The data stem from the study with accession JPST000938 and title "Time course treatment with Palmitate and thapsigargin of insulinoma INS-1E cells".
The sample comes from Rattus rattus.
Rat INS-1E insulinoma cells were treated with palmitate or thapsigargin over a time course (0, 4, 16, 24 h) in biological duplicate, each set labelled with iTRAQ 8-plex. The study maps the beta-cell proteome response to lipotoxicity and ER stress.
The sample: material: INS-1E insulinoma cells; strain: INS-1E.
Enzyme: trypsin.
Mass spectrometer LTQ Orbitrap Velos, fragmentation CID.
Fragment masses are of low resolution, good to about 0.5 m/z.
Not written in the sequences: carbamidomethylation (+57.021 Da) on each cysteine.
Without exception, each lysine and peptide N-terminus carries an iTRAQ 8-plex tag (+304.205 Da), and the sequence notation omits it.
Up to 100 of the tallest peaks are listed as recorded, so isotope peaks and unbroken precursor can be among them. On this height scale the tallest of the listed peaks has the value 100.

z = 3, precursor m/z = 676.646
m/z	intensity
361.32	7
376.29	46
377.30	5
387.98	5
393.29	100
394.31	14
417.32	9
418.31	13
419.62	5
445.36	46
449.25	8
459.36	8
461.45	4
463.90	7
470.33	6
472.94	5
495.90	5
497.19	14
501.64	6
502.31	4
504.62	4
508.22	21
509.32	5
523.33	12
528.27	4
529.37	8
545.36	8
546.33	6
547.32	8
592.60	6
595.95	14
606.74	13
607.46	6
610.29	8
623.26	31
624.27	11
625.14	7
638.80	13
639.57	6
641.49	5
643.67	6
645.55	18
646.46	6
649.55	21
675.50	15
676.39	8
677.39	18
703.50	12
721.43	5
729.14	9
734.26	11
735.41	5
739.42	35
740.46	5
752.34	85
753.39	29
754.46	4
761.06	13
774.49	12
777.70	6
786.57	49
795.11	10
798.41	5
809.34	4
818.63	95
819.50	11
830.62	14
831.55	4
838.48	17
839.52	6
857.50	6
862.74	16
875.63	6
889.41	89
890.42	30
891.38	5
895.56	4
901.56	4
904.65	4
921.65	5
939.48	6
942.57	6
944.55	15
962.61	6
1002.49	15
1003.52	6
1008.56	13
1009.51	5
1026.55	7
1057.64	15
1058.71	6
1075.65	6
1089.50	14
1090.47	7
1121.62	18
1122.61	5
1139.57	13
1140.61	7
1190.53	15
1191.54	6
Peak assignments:
* 376.29 = b1
* 377.30 = b1 iso1
* 393.29 = y2
* 394.31 = y2 iso1
* 445.36 = y6 2+
* 508.22 = y3
* 509.32 = y3 iso1
* 523.33 = b2
* 545.36 = y8 2+
* 595.95 = y9 2+
* 610.29 = b3
* 623.26 = y4
* 624.27 = y4 iso1
* 638.80 = b9 2+
* 645.55 = y10 2+
* 703.50 = b10 2+
* 721.43 = b4-H2O
* 739.42 = b4
* 740.46 = b4 iso1
* 752.34 = y5
* 761.06 = b11 2+
* 818.63 = b12 2+
* 838.48 = b5
* 839.52 = b5 iso1
* 889.41 = y6
* 890.42 = y6 iso1
* 939.48 = b6
* 1002.49 = y7
* 1003.52 = y7 iso1
* 1008.56 = b7-H2O
* 1009.51 = b7-H2O iso1
* 1026.55 = b7
* 1089.50 = y8
* 1090.47 = y8 iso1
* 1121.62 = b8-H2O
* 1122.61 = b8-H2O iso1
* 1139.57 = b8
* 1140.61 = b8 iso1
* 1190.53 = y9
* 1191.54 = y9 iso1
Possible sequences:
- AM(ox)SEVTSLHEDDW(diox)R, probability 90%
Modifications: oxidation on M2 and dioxidation on W13
Molecular formula: C77[13C]7H130N23[15N]O32S
Monoisotopic mass: 2026.9209 Da
Matched intensity: 62%
Protein match: Lipolysis-stimulated lipoprotein receptor (Lsr, Q9WU74)
Order not fixed by the main ion series: W13-R14